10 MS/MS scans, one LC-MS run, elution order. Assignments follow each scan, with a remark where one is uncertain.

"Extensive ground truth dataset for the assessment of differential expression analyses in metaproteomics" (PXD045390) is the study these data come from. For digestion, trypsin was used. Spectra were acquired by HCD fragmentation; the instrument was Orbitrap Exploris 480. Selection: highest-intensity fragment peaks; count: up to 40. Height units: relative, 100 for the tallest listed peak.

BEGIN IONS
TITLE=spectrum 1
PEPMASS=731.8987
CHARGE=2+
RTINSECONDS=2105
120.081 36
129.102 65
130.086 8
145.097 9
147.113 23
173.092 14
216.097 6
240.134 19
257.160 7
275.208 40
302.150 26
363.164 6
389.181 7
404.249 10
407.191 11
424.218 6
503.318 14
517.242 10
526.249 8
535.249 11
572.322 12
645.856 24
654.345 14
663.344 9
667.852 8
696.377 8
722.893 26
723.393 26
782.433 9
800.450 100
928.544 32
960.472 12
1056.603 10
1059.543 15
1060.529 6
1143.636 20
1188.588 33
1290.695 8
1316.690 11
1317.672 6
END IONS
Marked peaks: y1+ 147.113, y2+ 275.208, y3+ 404.249, y4+ 503.318, y7+ 800.450, y8+ 928.544, y9+ 1056.603, y10+ 1143.636, y10++ 572.322, y11+ 1290.695, y11++ 645.856, y12++ 696.377, b2+ 173.092, b4+ 407.191, b5+ 535.249, b6+ 663.344, b9+ 960.472, b10+ 1059.543, b11+ 1188.588, b12+ 1316.690, y1-H2O+ 129.102, y1-NH3+ 130.086, y7-H2O+ 782.433, b3-H2O+ 302.150, b4-H2O+ 389.181, b5-H2O+ 517.242, a2+ 145.097, prec-H2O++ 722.893, int SQ 216.097, int QK 257.160, int FSQ 363.164, int PAEVE 526.249, int PAEVEK 654.345, imm F 120.081, prec-H2O++ iso1 723.393
Match: ATFSQKPAEVEKK
Estimated probability: 0.99
Alternative assignments: none found
Monoisotopic mass: 1461.7827 Da
Mass error: +0.1 ppm
Measured neutral mass: 1461.783 Da

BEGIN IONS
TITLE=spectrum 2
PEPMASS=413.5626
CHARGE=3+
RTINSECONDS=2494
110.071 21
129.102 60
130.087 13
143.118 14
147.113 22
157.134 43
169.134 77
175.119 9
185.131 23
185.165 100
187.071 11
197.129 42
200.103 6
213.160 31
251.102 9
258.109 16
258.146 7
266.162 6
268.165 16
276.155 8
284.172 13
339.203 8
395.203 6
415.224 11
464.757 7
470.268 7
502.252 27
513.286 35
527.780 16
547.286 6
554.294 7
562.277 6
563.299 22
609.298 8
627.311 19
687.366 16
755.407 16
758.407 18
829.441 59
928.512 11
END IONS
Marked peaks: y1+ 147.113, y2+ 284.172, y5+ 627.311, y6+ 755.407, y8++ 470.268, y9++ 527.780, y10++ 563.299, b2+ 185.131, y1-H2O+ 129.102, y1-NH3+ 130.087, y2-H2O+ 266.162, y3-H2O+ 395.203, y5-H2O+ 609.298, y10-H2O++ 554.294, a2+ 157.134, int ADA 258.109, imm H 110.071
Match: LADALKVDEHK
Estimated probability: 0.99
Alternative assignments: none found
Monoisotopic mass: 1237.6667 Da
Mass error: -0.5 ppm
Measured neutral mass: 1237.666 Da
Likely also present: IVPVAAGKPEEK (3+), giving b2+ 213.160, y2+ 276.155, y4+ 502.252, y6+ 687.366, y7+ 758.407, y8+ 829.441, y9+ 928.512

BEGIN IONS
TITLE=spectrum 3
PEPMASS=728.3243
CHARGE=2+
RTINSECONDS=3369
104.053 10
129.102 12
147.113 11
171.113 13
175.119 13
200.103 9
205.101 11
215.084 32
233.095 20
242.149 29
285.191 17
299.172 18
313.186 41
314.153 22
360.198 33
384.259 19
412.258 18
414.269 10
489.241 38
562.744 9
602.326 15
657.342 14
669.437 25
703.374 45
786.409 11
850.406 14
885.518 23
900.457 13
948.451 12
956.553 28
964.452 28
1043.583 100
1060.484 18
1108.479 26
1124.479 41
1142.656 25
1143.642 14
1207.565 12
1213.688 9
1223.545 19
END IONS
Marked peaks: y1+ 175.119, y4+ 360.198, y5+ 489.241, y6+ 602.326, y7+ 703.374, y8+ 850.406, y9+ 964.452, y10+ 1124.479, y10++ 562.744, y11+ 1223.545, b2+ 233.095, y8-CH4SO+ 786.409, y9-CH4SO+ 900.457, y10-CH4SO+ 1060.484, b2-H2O+ 215.084, b3-H2O+ 314.153, a2+ 205.101, imm M 104.053
Match: MTVC[Carbamidomethyl]NM[Oxidation]TIEGGAR
Estimated probability: 0.99
Alternative assignments: none found
Monoisotopic mass: 1454.6316 Da
Mass error: +1.7 ppm
Measured neutral mass: 1454.634 Da
Likely also present: LGAAVSATDVRPAVK (2+), giving y1+ 147.113, b2+ 171.113, b3+ 242.149, b4+ 313.186, b5+ 412.258, y4+ 414.269, y6+ 669.437, y8+ 885.518, y9+ 956.553, y10+ 1043.583, y11+ 1142.656, y12+ 1213.688

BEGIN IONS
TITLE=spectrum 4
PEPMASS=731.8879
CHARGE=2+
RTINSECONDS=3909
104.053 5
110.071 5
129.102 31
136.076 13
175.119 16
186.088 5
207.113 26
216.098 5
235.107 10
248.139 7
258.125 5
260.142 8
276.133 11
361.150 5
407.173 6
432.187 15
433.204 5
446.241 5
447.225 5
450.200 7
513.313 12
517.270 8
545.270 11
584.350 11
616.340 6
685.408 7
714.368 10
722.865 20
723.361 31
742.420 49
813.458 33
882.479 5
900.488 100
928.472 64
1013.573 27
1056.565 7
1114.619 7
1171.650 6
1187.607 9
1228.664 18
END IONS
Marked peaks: y1+ 175.119, y5+ 513.313, y6+ 584.350, y8+ 742.420, y9+ 813.458, y10+ 900.488, y11+ 1013.573, y12+ 1114.619, y13+ 1171.650, y14+ 1228.664, b2+ 235.107, b5+ 450.200, y10-H2O+ 882.479, b5-H2O+ 432.187, b6-H2O+ 545.270, a2+ 207.113, int GGT 216.098, imm Y 136.076
Match: AYGGTISAGTAGPIAR
Estimated probability: 0.50
Alternative assignments: AYGGTLSAGTAGPIAR, 0.50
Leucine and isoleucine cannot be told apart here.
Measured neutral mass: 1461.761 Da
Likely also present: QFMKPEEALVDR (2+), giving b2+ 276.133, b3+ 407.173, y8+ 928.472, y9+ 1056.565, y10+ 1187.607

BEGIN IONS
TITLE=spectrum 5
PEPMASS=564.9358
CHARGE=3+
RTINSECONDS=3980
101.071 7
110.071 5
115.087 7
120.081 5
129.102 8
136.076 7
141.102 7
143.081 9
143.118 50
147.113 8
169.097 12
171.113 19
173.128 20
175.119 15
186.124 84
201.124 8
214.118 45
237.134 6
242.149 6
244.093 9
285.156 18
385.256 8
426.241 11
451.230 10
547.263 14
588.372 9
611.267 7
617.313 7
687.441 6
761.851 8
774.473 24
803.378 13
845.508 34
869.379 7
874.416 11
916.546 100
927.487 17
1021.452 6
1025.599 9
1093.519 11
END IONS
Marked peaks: y1+ 175.119, y5+ 617.313, y7+ 803.378, y8+ 874.416, y9+ 1021.452, y11++ 611.267, y14++ 761.851, b2+ 171.113, a2+ 143.118, imm H 110.071, imm F 120.081
Match: AVSTLAEM[Oxidation]AGESAFHR
Estimated probability: 0.90
Alternative assignments: none found
Monoisotopic mass: 1691.7937 Da
Mass error: -4.8 ppm
Measured neutral mass: 1691.786 Da
Likely also present: NVAASVIQTVK (2+), giving y1+ 147.113, b2+ 214.118, b3+ 285.156, y5+ 588.372, y6+ 687.441, y7+ 774.473, y8+ 845.508, y9+ 916.546

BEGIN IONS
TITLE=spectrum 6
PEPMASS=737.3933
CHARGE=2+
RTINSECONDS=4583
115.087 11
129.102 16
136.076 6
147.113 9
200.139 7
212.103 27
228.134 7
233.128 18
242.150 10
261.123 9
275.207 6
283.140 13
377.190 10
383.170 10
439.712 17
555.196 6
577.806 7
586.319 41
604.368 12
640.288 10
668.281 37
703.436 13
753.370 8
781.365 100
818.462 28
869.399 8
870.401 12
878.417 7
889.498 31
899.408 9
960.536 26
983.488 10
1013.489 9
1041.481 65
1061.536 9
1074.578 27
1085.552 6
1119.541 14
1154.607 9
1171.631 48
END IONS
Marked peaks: y1+ 147.113, y11+ 1119.541, b3+ 242.150, y1-H2O+ 129.102, y2-H2O+ 200.139
Match: AVALGMQQIATGDAK
Estimated probability: 0.60
Alternative assignments: none found
Measured neutral mass: 1472.772 Da
Likely also present: AGEC[Carbamidomethyl]HLIPYPNAADVSELKK (3+), giving y2+ 275.207, b5+ 555.196, y5+ 604.368, b6+ 668.281, y6+ 703.436, b7+ 781.365, y7+ 818.462, b8+ 878.417, y8+ 889.498, y9+ 960.536, b9+ 1041.481, y10+ 1074.578, y11+ 1171.631

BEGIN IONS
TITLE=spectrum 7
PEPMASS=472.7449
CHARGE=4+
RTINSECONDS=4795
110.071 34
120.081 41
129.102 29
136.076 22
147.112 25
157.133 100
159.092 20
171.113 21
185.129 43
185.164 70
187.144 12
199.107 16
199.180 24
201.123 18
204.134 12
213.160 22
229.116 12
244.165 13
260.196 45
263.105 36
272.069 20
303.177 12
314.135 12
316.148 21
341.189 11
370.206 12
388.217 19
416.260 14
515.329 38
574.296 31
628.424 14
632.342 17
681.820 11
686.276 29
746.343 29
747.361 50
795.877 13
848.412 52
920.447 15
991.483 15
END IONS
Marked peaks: y1+ 147.112, y2+ 204.134, y3+ 341.189, y8+ 920.447, y9+ 991.483, y12++ 681.820, y13++ 746.343, y14++ 795.877, b2+ 185.129, y1-H2O+ 129.102, a2+ 157.133, int VES 316.148, imm H 110.071, imm F 120.081, imm Y 136.076
Match: ALLVESFHATYDSLHGK
Estimated probability: 0.99
Alternative assignments: none found
Monoisotopic mass: 1886.9527 Da
Mass error: -1.1 ppm
Measured neutral mass: 1886.950 Da

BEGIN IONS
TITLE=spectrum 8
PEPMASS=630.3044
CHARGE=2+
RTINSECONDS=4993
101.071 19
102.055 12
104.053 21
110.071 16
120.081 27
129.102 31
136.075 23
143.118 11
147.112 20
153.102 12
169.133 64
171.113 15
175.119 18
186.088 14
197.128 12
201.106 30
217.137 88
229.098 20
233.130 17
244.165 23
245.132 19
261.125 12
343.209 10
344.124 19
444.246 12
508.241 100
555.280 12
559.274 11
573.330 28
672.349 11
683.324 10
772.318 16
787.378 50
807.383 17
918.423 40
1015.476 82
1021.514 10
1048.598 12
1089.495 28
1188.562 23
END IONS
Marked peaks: y1+ 147.112, y2+ 244.165, y4+ 444.246, y5+ 559.274, y6+ 672.349, y7+ 787.378, y8+ 918.423, y9+ 1015.476, y9++ 508.241, b2+ 245.132, y1-H2O+ 129.102, b6-H2O+ 683.324, a2+ 217.137, int PMD 344.124, imm E 102.055, imm M 104.053
Match: LMPMDIDEAPK
Estimated probability: 0.99
Alternative assignments: none found
Monoisotopic mass: 1258.5937 Da
Mass error: +0.4 ppm
Measured neutral mass: 1258.594 Da

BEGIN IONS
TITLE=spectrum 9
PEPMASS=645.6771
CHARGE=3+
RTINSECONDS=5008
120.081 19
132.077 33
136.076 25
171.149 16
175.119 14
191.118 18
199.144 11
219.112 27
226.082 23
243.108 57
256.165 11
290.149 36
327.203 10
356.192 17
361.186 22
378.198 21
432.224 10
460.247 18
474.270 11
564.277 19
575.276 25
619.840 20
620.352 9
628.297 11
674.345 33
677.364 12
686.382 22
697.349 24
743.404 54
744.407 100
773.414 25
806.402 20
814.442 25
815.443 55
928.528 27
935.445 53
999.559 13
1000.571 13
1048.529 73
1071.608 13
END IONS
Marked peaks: y1+ 175.119, y4+ 460.247, y5+ 575.276, y6+ 674.345, y7+ 773.414, y12++ 619.840, b2+ 199.144, b7+ 697.349, a2+ 171.149
Match: VVDPTGQPPGTIVVDTPSR
Estimated probability: 0.90
Alternative assignments: none found
Monoisotopic mass: 1934.0109 Da
Mass error: -0.7 ppm
Measured neutral mass: 1934.009 Da
Likely also present: NQLEELWSSGK (2+), giving b2+ 243.108, b3+ 356.192, y4+ 378.198, y5+ 564.277, y6+ 677.364, y7+ 806.402, y8+ 935.445, y9+ 1048.529

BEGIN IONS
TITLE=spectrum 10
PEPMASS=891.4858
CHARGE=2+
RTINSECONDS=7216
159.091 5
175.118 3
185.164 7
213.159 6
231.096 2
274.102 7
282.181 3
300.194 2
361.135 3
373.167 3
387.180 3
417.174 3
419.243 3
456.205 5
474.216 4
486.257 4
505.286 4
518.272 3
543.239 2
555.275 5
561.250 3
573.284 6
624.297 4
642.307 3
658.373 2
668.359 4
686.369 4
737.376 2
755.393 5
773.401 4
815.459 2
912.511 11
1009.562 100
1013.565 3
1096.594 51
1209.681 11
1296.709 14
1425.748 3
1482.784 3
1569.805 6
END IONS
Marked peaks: y1+ 175.118, y3+ 419.243, y6+ 815.459, y7+ 912.511, y8+ 1009.562, y8++ 505.286, y9+ 1096.594, y10+ 1209.681, y11+ 1296.709, y12+ 1425.748, y13+ 1482.784, y14+ 1569.805, b2+ 213.159, b3+ 300.194, b5+ 486.257, b6+ 573.284, b7+ 686.369, b8+ 773.401, b3-H2O+ 282.181, b6-H2O+ 555.275, b7-H2O+ 668.359, b8-H2O+ 755.393, a2+ 185.164, a7+ 658.373, int SGE 274.102, int SGES 361.135, imm W 159.091
Match: VLSGESLSPPPLWLMR
Estimated probability: 0.99
Alternative assignments: none found
Monoisotopic mass: 1780.9546 Da
Mass error: +1.4 ppm
Measured neutral mass: 1780.957 Da